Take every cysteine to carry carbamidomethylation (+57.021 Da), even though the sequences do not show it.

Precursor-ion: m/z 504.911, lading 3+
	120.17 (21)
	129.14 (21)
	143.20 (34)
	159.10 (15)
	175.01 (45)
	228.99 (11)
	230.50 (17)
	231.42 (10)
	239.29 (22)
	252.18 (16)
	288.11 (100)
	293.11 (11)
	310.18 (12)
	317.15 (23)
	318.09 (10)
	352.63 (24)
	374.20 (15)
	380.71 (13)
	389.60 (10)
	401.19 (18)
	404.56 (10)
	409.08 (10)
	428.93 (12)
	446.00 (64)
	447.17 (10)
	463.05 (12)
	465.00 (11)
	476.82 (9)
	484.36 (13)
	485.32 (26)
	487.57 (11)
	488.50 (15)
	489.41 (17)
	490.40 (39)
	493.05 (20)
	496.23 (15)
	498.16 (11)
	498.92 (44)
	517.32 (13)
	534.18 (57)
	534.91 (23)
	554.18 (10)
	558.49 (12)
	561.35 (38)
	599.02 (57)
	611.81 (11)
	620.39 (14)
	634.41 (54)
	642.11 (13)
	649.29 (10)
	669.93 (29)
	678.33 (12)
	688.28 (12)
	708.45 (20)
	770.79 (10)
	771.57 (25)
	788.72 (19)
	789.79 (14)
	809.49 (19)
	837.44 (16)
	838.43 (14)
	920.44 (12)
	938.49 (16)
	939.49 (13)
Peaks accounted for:
175.01  y1
317.15  y3
446.00  y4
561.35  y5
708.45  y6
809.49  y7
938.49  y8
288.11  b4++
476.82  b7++
534.18  b8++
599.02  b9++
634.41  b10++
669.93  b11++
498.92  precursor-H2O+++
120.17  Imm-F
447.17  y4 13C
Possible sequences:
1. FRRDETFDEAAR (firm)
Mods: none
Monoisotopic mass: 1511.7117 Da
Explained intensity: 45%
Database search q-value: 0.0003
Organism: Methylorubrum extorquens

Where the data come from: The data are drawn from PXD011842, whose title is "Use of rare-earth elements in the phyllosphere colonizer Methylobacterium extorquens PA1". Material from Methylorubrum extorquens PA1 was analysed. Sample conditions: strain: PA1; material: bacterial cells. Digestion was done with trypsin. Peptides were fragmented with HCD and the spectra were recorded on Orbitrap Fusion. Low-resolution MS/MS; allow 0.5 m/z on fragment masses.